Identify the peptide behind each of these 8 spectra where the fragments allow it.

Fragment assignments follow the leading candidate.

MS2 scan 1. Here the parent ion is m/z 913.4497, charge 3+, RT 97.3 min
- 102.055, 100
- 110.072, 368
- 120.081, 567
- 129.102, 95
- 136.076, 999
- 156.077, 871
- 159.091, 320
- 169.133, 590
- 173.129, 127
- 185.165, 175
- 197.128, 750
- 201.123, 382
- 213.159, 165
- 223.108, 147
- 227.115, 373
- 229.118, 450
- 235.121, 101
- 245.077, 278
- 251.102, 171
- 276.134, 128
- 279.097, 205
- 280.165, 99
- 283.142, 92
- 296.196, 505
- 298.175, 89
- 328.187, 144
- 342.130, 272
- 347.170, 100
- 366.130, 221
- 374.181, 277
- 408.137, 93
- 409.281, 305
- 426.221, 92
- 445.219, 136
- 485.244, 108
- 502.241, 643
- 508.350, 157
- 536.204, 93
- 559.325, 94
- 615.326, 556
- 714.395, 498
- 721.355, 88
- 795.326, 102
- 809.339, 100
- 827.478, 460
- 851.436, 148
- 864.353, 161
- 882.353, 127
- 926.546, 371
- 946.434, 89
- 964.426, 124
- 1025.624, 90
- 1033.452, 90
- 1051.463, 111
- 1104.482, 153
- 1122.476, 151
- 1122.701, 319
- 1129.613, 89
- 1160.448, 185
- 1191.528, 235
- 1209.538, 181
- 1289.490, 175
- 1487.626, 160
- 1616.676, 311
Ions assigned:
156.08  y1
227.12  y2
374.18  y3
445.22  y4
502.24  y5
615.33  y6
714.40  y7
827.48  y8
926.55  y9
1025.62  y10
229.12  b2
328.19  b3
1051.46  b10
1209.54  b12
1487.63  b14
1616.68  b15
946.43  b9-H2O
1033.45  b10-H2O
1191.53  b12-H2O
201.12  a2
169.13  int VP-CO
185.17  int LV-CO
197.13  int VP
213.16  int LV
223.11  int SY-CO
235.12  int PH
245.08  int DE
251.10  int SY
276.13  int GAF
279.10  int YD
296.20  int PVV
342.13  int DEP
347.17  int GAFA
366.13  int SYD
408.14  int YDE
409.28  int PVVI
508.35  int PVVIV
102.06  imm. E
110.07  imm. H
120.08  imm. F
136.08  imm. Y
Candidate sequences: {"DLVPHGDETSASYDEPVVIVIGAFAH": "99%"}
Mass error: +1.4 ppm
Backbone bonds with an ion: 16 of 25

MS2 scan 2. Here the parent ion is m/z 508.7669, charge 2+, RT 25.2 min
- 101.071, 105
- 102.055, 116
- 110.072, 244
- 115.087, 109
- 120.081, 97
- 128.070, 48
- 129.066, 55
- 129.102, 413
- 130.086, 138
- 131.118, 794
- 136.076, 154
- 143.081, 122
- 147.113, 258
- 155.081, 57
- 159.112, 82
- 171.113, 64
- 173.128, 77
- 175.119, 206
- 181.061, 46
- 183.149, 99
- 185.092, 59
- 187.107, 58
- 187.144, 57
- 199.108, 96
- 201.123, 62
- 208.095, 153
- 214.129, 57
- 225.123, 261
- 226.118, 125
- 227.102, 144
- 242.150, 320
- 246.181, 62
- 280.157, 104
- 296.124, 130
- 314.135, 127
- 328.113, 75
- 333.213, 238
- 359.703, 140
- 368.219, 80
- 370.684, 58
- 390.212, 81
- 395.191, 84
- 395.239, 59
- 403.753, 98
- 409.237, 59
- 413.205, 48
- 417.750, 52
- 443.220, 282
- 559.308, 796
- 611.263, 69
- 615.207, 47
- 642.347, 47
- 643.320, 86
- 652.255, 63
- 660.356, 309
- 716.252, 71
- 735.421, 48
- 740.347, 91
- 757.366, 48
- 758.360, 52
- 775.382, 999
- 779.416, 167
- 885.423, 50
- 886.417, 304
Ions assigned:
147.11  y1
246.18  y2
333.21  y3
559.31  y5
280.16  y5++
660.36  y6
775.38  y7
242.15  b2
129.10  y1-H2O
130.09  y1-NH3
642.35  y6-H2O
757.37  y7-H2O
758.36  y7-NH3
885.42  y8-H2O
886.42  y8-NH3
443.22  y8-H2O++
225.12  b2-NH3
159.11  int SV-CO
171.11  int TP-CO
187.11  int SV
199.11  int TP
227.10  int PE
296.12  int N[Deamidated]TP-H2O
314.14  int N[Deamidated]TP
413.21  int PESV
101.07  imm. Q
102.06  imm. E
Candidate sequences: {"LQN[Deamidated]TPESVK": "99%"}
Mass error: +0.6 ppm
Backbone bonds with an ion: 6 of 8
Protein's organism: Drosophila melanogaster

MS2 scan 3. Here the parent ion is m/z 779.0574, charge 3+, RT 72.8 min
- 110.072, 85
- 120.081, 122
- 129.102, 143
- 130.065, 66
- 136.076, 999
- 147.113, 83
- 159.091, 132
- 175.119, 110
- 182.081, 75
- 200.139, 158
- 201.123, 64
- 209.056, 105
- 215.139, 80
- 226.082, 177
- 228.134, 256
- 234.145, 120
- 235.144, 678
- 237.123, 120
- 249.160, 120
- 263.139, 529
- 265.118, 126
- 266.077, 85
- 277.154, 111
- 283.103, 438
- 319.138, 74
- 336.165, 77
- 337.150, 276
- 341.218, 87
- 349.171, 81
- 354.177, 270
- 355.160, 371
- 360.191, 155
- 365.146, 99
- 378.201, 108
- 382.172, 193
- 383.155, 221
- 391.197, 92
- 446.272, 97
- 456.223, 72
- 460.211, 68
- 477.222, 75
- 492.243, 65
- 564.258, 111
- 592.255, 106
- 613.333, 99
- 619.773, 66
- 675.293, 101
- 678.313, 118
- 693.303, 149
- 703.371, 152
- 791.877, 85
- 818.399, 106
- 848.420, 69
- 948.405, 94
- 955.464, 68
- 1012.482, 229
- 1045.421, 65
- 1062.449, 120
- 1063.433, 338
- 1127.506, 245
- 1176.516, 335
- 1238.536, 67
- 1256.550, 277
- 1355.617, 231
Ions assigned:
175.12  y1
446.27  y4
703.37  y6
818.40  y7
955.46  y8
1012.48  y9
1127.51  y10
564.26  y10++
1256.55  y11
1355.62  y12
678.31  y12++
791.88  y14++
848.42  y15++
263.14  b2
1238.54  y11-H2O
619.77  y11-H2O++
235.14  a2
200.14  int LN-CO
215.14  int LT
228.13  int LN
237.12  int TY-CO
249.16  int YL-CO
265.12  int TY
277.15  int YL
341.22  int LNI
360.19  int YLT-H2O
378.20  int YLT
391.20  int YLN
492.24  int TYLN
110.07  imm. H
136.08  imm. Y
Candidate sequences: {"VYLTYLNIVEN[Deamidated]GHDQESAIR": "99%"}
Mass error: +0.5 ppm
Backbone bonds with an ion: 12 of 19

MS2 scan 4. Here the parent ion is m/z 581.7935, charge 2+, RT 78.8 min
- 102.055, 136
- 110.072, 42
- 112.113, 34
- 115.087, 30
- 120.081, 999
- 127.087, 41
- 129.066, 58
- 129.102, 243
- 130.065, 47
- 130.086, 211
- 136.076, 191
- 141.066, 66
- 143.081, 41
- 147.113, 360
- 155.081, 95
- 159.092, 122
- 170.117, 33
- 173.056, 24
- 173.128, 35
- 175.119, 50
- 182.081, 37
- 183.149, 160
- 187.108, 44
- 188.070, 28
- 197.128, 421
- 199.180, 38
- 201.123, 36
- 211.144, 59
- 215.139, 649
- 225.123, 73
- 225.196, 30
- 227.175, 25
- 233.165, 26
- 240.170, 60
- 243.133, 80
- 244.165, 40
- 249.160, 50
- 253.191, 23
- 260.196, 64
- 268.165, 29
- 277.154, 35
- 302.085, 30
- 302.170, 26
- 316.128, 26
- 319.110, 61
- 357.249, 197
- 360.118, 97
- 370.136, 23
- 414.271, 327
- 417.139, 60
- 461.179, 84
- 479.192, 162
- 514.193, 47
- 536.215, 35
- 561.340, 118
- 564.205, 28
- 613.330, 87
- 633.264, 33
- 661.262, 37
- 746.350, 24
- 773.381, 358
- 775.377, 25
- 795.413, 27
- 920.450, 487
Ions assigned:
147.11  y1
260.20  y2
357.25  y3
414.27  y4
561.34  y5
773.38  y7
920.45  y8
243.13  b2
129.10  y1-H2O
130.09  y1-NH3
225.12  b2-H2O
102.06  a1
215.14  a2
127.09  int GP-CO
155.08  int GP
183.15  int PI-CO
211.14  int PI
268.17  int GPI
360.12  int FN[Ammonia-loss]D
417.14  int N[Ammonia-loss]DFG
120.08  imm. F
Candidate sequences: {"ELFN[Ammonia-loss]DFGPIK": "75%", "something else": "25%"}

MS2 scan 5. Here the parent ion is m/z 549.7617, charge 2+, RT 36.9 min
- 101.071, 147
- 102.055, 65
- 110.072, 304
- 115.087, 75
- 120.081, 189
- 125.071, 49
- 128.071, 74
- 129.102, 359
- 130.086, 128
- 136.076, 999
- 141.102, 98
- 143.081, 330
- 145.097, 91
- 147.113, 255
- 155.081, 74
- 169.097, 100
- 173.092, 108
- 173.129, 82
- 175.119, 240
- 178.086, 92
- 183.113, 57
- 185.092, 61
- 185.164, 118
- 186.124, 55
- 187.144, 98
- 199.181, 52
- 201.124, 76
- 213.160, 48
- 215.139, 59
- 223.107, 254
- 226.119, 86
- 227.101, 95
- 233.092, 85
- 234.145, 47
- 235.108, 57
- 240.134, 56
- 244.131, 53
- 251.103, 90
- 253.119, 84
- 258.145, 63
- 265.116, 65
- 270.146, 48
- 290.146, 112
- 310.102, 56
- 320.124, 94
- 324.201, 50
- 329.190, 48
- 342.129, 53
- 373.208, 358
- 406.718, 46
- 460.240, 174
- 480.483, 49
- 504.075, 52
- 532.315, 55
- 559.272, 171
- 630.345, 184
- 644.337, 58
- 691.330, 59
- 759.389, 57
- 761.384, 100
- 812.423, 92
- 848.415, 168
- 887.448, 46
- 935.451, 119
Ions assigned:
147.11  y1
373.21  y3
460.24  y4
630.35  y6
761.38  y7
848.42  y8
935.45  y9
251.10  b2
129.10  y1-H2O
130.09  y1-NH3
258.15  y2-H2O
233.09  b2-H2O
320.12  b3-H2O
223.11  a2
102.06  imm. E
136.08  imm. Y
Candidate sequences: {"YSSMGLSPEK": "99%"}
Mass error: +2.3 ppm
Backbone bonds with an ion: 7 of 9
Protein's organism: Drosophila melanogaster

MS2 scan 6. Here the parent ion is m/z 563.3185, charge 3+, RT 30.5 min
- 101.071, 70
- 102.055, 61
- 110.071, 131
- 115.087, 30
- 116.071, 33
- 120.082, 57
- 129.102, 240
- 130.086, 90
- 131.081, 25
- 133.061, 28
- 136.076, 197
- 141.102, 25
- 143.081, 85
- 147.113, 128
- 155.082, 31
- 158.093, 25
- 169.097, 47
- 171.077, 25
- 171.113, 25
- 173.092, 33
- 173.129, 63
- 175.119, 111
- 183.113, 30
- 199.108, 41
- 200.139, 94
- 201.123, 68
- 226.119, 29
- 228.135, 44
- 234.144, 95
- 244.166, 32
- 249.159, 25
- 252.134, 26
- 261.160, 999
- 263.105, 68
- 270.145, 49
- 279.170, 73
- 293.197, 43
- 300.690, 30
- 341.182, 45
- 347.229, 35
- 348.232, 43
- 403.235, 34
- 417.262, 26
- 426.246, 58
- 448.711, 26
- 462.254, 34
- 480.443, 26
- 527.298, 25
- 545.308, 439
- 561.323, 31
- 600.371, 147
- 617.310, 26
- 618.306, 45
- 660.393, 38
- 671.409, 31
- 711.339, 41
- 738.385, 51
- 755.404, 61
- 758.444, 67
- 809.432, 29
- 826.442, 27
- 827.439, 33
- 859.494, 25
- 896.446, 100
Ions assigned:
147.11  y1
600.37  y6
300.69  y6++
671.41  y7
758.44  y8
859.49  y9
249.16  b5++
755.40  b9
826.44  b10
129.10  y1-H2O
130.09  y1-NH3
341.18  b8-NH3++
738.39  b9-NH3
827.44  b10 iso1
Candidate sequences: {"KPATVSGGGATSAPTAALK isolated at M+3": "90%"}
Backbone bonds with an ion: 7 of 18

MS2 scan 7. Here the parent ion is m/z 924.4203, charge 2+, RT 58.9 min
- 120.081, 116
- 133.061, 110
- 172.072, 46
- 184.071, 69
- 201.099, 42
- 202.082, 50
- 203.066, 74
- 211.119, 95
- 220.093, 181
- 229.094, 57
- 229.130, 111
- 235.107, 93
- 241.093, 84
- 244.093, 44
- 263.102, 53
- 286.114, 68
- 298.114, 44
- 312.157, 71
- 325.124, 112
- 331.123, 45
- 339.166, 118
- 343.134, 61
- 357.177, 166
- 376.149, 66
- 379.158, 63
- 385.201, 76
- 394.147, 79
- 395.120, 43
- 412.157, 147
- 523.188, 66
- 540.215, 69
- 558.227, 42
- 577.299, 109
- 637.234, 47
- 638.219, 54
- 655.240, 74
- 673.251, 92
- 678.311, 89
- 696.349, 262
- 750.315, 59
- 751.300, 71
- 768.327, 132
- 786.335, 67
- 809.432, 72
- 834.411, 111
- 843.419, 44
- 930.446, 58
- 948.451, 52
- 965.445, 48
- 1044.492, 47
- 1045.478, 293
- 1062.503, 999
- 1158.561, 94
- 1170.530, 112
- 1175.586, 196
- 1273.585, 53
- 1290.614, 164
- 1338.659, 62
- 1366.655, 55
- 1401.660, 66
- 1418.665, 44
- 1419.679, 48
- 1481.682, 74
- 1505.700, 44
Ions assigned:
133.06  y1
220.09  y2
678.31  y6
834.41  y7
965.45  y8
1062.50  y9
1175.59  y10
1290.61  y11
1418.67  y12
1505.70  y13
172.07  b3
229.09  b4
286.11  b5
343.13  b6
558.23  b8
673.25  b9
786.34  b10
1170.53  b13
1366.66  b15
1481.68  b16
202.08  y2-H2O
203.07  y2-NH3
1044.49  y9-H2O
1045.48  y9-NH3
1158.56  y10-NH3
1273.59  y11-NH3
1401.66  y12-NH3
325.12  b6-H2O
412.16  b7-H2O
540.22  b8-H2O
655.24  b9-H2O
768.33  b10-H2O
201.10  a4
1338.66  a15
235.11  int FS
244.09  int QD
263.10  int DF
312.16  int PVD
331.12  int SQD
357.18  int QDL
385.20  int PMR
696.35  int PMRPVD
120.08  imm. F
1419.68  y12 iso1
Candidate sequences: {"GGGGGGSQDLPMRPVDFSN": "99%"}
Mass error: -0.4 ppm
Backbone bonds with an ion: 15 of 18
Protein's organism: Drosophila melanogaster

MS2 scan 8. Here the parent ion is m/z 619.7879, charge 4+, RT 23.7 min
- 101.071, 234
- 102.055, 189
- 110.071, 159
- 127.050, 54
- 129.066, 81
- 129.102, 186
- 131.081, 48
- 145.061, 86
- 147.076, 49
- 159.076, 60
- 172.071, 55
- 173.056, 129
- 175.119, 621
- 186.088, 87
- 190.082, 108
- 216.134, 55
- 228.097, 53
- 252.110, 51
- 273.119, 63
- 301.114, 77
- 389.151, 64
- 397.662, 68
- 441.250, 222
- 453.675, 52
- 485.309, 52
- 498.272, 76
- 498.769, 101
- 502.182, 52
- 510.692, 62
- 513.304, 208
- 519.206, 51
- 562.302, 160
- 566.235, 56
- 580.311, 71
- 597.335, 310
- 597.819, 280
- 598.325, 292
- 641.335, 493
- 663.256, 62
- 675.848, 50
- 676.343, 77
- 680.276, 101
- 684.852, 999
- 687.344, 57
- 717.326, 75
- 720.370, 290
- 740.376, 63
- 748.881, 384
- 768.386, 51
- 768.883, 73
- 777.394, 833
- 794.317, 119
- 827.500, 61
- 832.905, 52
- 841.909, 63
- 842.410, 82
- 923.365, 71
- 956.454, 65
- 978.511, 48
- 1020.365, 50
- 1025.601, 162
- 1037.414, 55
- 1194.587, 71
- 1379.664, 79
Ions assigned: no ion series assigned
Candidate sequences: no confident match

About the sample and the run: Taxon: Drosophila melanogaster. Digestion of the proteins employed trypsin. The measurements used Q Exactive as the mass spectrometer and HCD for fragmentation.